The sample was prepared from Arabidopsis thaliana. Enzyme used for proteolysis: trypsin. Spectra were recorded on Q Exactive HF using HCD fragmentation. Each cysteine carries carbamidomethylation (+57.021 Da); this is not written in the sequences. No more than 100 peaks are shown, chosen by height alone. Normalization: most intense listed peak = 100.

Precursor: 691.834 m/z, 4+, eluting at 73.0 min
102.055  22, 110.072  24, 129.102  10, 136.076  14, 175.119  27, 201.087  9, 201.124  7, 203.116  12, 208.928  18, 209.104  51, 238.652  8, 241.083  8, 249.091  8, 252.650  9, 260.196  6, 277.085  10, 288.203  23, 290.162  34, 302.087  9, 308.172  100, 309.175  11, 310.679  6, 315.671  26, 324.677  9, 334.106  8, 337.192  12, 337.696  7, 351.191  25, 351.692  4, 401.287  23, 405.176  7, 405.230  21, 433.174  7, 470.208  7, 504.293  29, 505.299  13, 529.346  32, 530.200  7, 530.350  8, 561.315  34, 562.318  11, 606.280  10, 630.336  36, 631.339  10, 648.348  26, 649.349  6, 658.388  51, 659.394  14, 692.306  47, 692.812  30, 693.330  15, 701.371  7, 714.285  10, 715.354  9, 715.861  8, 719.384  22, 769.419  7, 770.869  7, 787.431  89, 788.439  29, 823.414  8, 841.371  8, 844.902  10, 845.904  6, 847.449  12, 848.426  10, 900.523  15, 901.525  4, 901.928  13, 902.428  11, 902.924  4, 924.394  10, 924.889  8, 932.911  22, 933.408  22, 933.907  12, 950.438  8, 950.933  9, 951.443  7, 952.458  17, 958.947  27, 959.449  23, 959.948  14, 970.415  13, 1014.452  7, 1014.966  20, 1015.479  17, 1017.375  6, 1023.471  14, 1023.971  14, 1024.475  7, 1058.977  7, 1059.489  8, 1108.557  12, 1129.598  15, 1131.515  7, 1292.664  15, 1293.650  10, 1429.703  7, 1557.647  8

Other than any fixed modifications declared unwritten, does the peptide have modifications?
No reportable modification.

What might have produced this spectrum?
1. HAVPVGSAENNMQHYNDIEEQIIR 99%

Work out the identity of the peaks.
175.119 = y1 +R; 288.203 = y2 +I; 401.287 = y3 +I; 529.346 = y4 +Q; 658.388 = y5 +E; 787.431 = y6 +E; 900.523 = y7 +I; 1129.598 = y9 +ND; 1429.703 = y11 +HY; 715.354 = y11(2+); 844.902 = y13(2+) +MQ; 901.928 = y14(2+) +N; 958.947 = y15(2+) +N; 1023.471 = y16(2+) +E; 209.104 = b2 +HA; 308.172 = b3 +V; 405.230 = b4 +P; 203.116 = b4(2+); 504.293 = b5 +V; 252.650 = b5(2+); 561.315 = b6 +G; 648.348 = b7 +S; 324.677 = b7(2+); 719.384 = b8 +A; 848.426 = b9 +E; 932.911 = b17(2+); 769.419 = y6-H2O; 770.869 = y12-NH3(2+); 950.438 = y15-NH3(2+); 1014.966 = y16-NH3(2+); 290.162 = b3-H2O; 630.336 = b7-H2O; 315.671 = b7-H2O(2+); 701.371 = b8-H2O; 351.191 = b8-H2O(2+); 924.394 = b17-NH3(2+); 201.087 = internal AE; 530.200 = internal HYND; 102.055 = E immonium; 110.072 = H immonium; 136.076 = Y immonium; 309.175 = b3 isotope; 351.692 = b8-H2O(2+) isotope; 505.299 = b5 isotope; 530.350 = y4 isotope; 562.318 = b6 isotope; 631.339 = b7-H2O isotope; 649.349 = b7 isotope; 659.394 = y5 isotope; 715.861 = y11(2+) isotope; 788.439 = y6 isotope; 901.525 = y7 isotope; 902.428 = y14(2+) isotope; 902.924 = y14(2+) 2nd isotope; 924.889 = b17-NH3(2+) isotope; 933.408 = b17(2+) isotope; 933.907 = b17(2+) 2nd isotope; 950.933 = y15-NH3(2+) isotope; 951.443 = y15-NH3(2+) 2nd isotope; 959.449 = y15(2+) isotope; 959.948 = y15(2+) 2nd isotope; 1023.971 = y16(2+) isotope; 1024.475 = y16(2+) 2nd isotope
Another precursor seems to contribute: M[Oxidation]EGVESFDVDIK, charge 2, m/z 692.82; its peaks: 260.196 = y2; 277.085 = b2; 334.106 = b3; 433.174 = b4; 823.414 = y7; 952.458 = y8; 1108.557 = y10